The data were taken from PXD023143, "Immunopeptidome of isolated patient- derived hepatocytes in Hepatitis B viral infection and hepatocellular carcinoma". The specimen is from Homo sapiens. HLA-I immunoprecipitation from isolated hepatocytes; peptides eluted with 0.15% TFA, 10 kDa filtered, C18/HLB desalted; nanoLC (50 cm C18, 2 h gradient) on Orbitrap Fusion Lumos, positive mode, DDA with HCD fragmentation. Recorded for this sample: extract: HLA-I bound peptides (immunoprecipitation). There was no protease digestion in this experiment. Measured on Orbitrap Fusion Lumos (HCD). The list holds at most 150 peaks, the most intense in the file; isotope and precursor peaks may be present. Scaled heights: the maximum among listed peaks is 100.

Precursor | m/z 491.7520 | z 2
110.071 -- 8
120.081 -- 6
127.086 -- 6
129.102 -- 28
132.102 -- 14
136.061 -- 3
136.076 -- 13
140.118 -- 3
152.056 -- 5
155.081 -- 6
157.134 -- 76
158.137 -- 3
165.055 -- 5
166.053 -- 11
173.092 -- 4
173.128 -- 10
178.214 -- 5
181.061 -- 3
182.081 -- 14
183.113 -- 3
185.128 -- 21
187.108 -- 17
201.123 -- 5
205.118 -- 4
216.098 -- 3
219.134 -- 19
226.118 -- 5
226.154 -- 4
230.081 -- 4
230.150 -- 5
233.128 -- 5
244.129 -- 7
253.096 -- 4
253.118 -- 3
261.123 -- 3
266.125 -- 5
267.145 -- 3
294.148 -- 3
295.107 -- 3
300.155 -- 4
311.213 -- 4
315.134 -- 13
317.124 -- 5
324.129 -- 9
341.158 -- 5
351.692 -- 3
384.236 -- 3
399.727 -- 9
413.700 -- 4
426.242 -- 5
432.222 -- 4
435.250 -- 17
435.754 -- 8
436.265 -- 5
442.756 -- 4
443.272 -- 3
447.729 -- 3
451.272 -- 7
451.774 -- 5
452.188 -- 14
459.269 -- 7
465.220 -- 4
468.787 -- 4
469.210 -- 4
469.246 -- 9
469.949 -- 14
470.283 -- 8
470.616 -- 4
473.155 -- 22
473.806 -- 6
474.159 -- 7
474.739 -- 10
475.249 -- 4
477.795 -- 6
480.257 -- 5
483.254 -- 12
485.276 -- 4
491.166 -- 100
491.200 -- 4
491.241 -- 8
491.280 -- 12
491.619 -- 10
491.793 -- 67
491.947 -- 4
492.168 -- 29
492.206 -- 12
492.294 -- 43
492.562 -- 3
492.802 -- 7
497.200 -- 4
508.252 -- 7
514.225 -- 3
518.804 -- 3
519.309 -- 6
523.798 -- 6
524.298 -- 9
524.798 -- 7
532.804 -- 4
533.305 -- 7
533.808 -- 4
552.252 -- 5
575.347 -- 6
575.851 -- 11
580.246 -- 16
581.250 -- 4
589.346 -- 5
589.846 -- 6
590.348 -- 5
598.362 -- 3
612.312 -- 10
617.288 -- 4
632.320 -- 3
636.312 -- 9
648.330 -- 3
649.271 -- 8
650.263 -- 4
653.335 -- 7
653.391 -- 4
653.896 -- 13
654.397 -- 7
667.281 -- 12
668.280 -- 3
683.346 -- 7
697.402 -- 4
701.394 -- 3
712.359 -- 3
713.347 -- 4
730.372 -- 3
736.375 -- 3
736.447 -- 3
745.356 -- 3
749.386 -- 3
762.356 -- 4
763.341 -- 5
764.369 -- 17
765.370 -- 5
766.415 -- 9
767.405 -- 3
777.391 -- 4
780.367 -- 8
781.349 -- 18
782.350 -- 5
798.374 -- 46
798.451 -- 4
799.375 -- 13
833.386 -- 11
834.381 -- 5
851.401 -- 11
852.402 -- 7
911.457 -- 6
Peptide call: ALDAHQQSI
Confidence in the match: almost certain, 99%
Modified residues: none
Calculated mass: 981.4880 Da
Precursor mass error: +1.5 ppm
Bonds covered: 8 of 8
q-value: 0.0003
Organism: Homo sapiens
Measured neutral mass: 981.489 Da
Order not fixed by the main ion series: none
Fragment matches:
y1: 132.102
y2: 219.134
y4: 475.249
y5: 612.312
y6: 683.346
y7: 798.374
y8: 911.457
b2: 185.128
b3: 300.155
b5: 508.252
b6: 636.312
b7: 764.369
b8: 851.401
y2-H2O: 201.123
y7-H2O: 780.367
y7-NH3: 781.349
b8-H2O: 833.386
a2: 157.134
a5: 480.257
a7: 736.375
internal-DAH: 324.129
internal-DAHQ: 452.188
internal-AHQQ: 465.220
imm(H): 110.071
a2 M+1: 158.137
b7 M+1: 765.370
y7-NH3 M+1: 782.350
y7 M+1: 799.375
b8 M+1: 852.402